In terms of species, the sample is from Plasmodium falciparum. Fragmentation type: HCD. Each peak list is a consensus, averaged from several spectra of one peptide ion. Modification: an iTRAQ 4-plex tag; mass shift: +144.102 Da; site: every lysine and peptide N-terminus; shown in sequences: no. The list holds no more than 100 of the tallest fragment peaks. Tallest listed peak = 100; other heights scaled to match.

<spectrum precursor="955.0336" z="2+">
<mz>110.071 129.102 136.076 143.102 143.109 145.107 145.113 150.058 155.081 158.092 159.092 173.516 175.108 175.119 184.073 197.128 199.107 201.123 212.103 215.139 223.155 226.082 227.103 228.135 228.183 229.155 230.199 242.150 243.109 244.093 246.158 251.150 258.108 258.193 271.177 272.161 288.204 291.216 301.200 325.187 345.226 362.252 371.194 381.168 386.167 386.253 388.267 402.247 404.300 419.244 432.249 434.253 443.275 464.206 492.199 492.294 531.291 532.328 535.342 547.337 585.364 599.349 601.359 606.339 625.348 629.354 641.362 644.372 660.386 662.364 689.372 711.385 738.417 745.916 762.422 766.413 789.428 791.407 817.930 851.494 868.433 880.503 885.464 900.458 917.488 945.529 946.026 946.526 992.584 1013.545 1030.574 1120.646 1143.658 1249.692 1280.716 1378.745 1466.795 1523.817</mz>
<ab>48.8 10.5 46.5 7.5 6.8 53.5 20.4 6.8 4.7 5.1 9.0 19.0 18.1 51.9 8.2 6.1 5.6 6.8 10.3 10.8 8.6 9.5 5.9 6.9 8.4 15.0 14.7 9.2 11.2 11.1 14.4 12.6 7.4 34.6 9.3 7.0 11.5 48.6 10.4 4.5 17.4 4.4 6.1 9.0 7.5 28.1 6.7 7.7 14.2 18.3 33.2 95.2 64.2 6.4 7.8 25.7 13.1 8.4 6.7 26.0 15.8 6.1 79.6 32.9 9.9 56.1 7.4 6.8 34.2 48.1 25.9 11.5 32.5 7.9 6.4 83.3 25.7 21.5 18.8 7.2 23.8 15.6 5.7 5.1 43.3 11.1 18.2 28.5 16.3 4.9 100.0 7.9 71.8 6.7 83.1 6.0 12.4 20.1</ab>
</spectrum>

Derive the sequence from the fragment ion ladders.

At charge 2+, a precursor m/z of 955.0336 gives a neutral mass of 1908.053 Da.

The y ladder begins at 19.018 (water plus a proton) and is read from the C-terminus:
y1 175.119: +156.101 = R
y2 288.204: +113.085 = L/I
y3 419.244: +131.040 = M
y4 532.328: +113.084 = L/I
y5 660.386: +128.058 = Q
y6 789.428: +129.042 = E
y7 917.488: +128.060 = Q
y8 1030.574: +113.086 = L/I
y9 1143.658: +113.084 = L/I
y10 1280.716: +137.058 = H
y11 1466.795: +186.079 = W
y12 1523.817: +57.022 = G
Step from the last y ion to MH+: 385.24 = maybe L/I + Q, after taking off the terminal +144.10; order not shown

b-ion ladder, read starting at the N-terminus, from a single proton (1.007):
b1 258.193: +257.186 = L/I with the terminal +144.10
b2 386.253: +128.060 = Q
b3 443.275: +57.022 = G
b4 629.354: +186.079 = W
b5 766.413: +137.059 = H
b7 992.584: +226.171 = possibly L/I + L/I
b8 1120.646: +128.062 = Q
b9 1249.692: +129.046 = E

Matched to LQGWHILQEQIMLR, 1908.053 Da calc. These steps cannot tell L from I.

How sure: high
What each peak is:
  110.071 immonium H
  145.107 cleaved tag
  158.092 y1-NH3
  159.092 immonium W
  175.119 y1
  223.155 HI-CO internal
  230.199 a1
  242.150 LQ internal
  251.150 HI internal
  258.108 QE internal
  258.193 b1
  271.177 y2-NH3
  288.204 y2
  371.194 LQE internal
  381.168 GWH internal
  386.167 QEQ internal
  386.253 b2
  419.244 y3
  443.275 b3
  492.294 HILQ internal
  532.328 y4
  601.359 a4
  625.348 b9++
  629.354 b4
  660.386 y5
  689.372 b10++
  738.417 a5
  745.916 b11++
  762.422 y12++
  766.413 b5
  789.428 y6
  817.930 y13-NH3++
  900.458 y7-NH3
  917.488 y7
  946.026 parent-H2O++
  946.526 parent-NH3++
  992.584 b7
  1013.545 y8-NH3
  1030.574 y8
  1120.646 b8
  1143.658 y9
  1249.692 b9
  1280.716 y10
  1466.795 y11
  1523.817 y12